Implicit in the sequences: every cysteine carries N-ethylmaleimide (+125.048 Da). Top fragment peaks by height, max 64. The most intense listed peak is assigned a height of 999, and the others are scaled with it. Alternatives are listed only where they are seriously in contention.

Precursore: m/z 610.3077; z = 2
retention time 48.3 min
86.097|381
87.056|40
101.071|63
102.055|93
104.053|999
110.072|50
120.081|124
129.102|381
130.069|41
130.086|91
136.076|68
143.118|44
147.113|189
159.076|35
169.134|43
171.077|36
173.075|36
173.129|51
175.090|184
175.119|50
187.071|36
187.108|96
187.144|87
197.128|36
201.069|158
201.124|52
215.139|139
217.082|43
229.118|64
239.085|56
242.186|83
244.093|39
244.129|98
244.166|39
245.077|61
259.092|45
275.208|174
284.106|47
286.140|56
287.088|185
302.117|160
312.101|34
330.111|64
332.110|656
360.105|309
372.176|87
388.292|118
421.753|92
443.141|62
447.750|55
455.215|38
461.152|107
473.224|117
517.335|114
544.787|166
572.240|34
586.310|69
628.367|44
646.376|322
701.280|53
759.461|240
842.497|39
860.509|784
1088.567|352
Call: MCTIEELKK
Estimated probability: 99%
Modifications: only the fixed ones
Monoisotopic mass: 1218.5988 Da
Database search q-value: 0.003
Precursor neutral mass: 1218.601 Da
Residues whose order the peaks leave open: none
Assignments:
  147.113 y1
  275.208 y2
  388.292 y3
  517.335 y4
  646.376 y5
  759.461 y6
  860.509 y7
  1088.567 y8
  544.787 y8++
  360.105 b2
  461.152 b3
  129.102 y1-H2O
  130.086 y1-NH3
  628.367 y5-H2O
  842.497 y7-H2O
  421.753 y7-H2O++
  443.141 b3-H2O
  332.110 a2
  187.144 internal TI-CO
  197.128 internal TI-H2O
  215.139 internal TI
  242.186 internal LK
  259.092 internal EE
  302.117 internal CT-CO
  312.101 internal CT-H2O
  330.111 internal CT
  372.176 internal IEE
  473.224 internal TIEE
  572.240 internal CTIE
  86.097 Imm-L/I
  102.055 Imm-E
  104.053 Imm-M

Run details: The sample analysed here came from Caenorhabditis elegans. Conditions of this sample: material: whole worms; genotype: wild type; time: day 5 of adulthood; extract: diGly (K-ε-GG) peptide enrichment; treatment: vector RNAi (control). The sample was digested using trypsin. Setup: Q Exactive HF, HCD.